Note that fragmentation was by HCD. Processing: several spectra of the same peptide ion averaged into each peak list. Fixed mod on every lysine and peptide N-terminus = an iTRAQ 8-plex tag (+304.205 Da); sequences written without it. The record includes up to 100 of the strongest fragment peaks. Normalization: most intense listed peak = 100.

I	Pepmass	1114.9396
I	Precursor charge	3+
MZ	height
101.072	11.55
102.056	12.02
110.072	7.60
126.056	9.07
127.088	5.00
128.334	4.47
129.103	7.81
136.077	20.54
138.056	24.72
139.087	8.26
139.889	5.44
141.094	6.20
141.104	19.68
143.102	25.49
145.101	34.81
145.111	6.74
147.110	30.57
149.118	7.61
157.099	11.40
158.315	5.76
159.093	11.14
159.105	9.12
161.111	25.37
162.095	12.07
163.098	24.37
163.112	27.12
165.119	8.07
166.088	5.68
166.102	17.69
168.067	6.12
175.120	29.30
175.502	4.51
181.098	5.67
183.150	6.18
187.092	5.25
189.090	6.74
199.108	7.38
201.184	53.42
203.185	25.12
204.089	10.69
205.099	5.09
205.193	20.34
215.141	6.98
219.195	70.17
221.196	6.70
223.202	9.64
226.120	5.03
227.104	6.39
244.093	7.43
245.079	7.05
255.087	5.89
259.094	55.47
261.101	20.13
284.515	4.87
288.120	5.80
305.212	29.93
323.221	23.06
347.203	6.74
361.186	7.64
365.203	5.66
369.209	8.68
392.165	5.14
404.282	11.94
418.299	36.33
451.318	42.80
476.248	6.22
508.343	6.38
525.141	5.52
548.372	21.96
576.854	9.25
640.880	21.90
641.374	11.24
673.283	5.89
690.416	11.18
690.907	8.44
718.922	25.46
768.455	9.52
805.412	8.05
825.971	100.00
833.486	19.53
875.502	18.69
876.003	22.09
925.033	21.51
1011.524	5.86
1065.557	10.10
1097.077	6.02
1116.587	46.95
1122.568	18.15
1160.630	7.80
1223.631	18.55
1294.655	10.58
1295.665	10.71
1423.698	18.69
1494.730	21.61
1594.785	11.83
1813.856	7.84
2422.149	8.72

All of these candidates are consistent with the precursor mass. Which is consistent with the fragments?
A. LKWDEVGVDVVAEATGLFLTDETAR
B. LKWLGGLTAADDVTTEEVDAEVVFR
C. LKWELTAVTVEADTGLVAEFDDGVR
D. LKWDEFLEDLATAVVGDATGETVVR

A, i.e. LKWDEVGVDVVAEATGLFLTDETAR. A count of matched b and y ions gives 18 for A, 2 for B, 4 for C and 3 for D.

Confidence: almost certain, 99%
Assignments: 825.97 = b9(2+), 418.30 = b1, 305.21 = tag ion, 175.12 = y1, 718.92 = b7(2+), 876.00 = b10(2+)+i, 640.88 = b5(2+), 1494.73 = y14, 925.03 = b11(2+), 875.50 = b10(2+), 1423.70 = y13, 1223.63 = y11, 1122.57 = y10, 102.06 = Imm-E, 641.37 = b5(2+)+i, 690.42 = b6(2+), 159.09 = Imm-W, 1295.67 = y12+i, 1294.66 = y12, 1065.56 = y9, 768.46 = b8(2+), 690.91 = b6(2+)+i, 805.41 = y7, 347.20 = y3, 476.25 = y4